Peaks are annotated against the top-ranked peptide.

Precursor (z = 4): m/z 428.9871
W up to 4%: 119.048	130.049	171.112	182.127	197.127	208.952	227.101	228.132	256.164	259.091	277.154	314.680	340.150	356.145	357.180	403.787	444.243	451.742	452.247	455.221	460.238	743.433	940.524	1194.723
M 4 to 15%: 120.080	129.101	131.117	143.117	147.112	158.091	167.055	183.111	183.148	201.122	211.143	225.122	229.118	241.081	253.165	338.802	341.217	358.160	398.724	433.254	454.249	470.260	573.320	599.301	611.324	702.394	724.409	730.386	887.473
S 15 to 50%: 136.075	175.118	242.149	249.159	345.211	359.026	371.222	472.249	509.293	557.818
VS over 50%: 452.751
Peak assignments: 175.118: y(1) | 472.249: y(4) | 314.680: y(5)(2+) | 371.222: y(6)(2+) | 452.751: y(7)(2+) | 509.293: y(8)(2+) | 557.818: y(9)(2+) | 242.149: b(2) | 341.217: b(3) | 470.260: b(4) | 599.301: b(5) | 158.091: y(1)-NH3 | 455.221: y(4)-NH3 | 611.324: y(5)-NH3 | 724.409: y(6)-NH3 | 887.473: y(7)-NH3 | 444.243: y(7)-NH3(2+) | 225.122: b(2)-NH3 | 452.247: b(4)-H2O | 183.148: int PI-CO | 201.122: int VE-CO | 211.143: int PI | 227.101: int EP | 228.132: int QV | 229.118: int VE | 241.081: int EE-H2O | 249.159: int IY-CO | 259.091: int EE | 277.154: int IY | 340.150: int VEE-H2O | 356.145: int EEP | 358.160: int VEE | 433.254: int YIR | 136.075: imm(Y)
Proposed peptide: IQVEEPIYIRPAER (confident)
PTMs: none
Elemental formula: C77H125N21O23
Monoisotopic mass: 1711.9257 Da
Error: -3.7 ppm
Share of listed intensity explained: 69%
Bonds covered: 10 of 13

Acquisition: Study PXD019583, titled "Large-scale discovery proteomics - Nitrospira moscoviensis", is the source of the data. Sample: Nitrospira moscoviensis. Experimental condition: run type: fraction series; strain: M-1; genome: NZ_CP011801.1; material: cells; medium: NOB mineral salts medium with nitrite; setting: membrane bioreactor, steady state; extract: soluble protein fraction, high pH reversed-phase fractionated; fraction: high pH fraction 3. Protease: trypsin. MS/MS acquired on Q Exactive.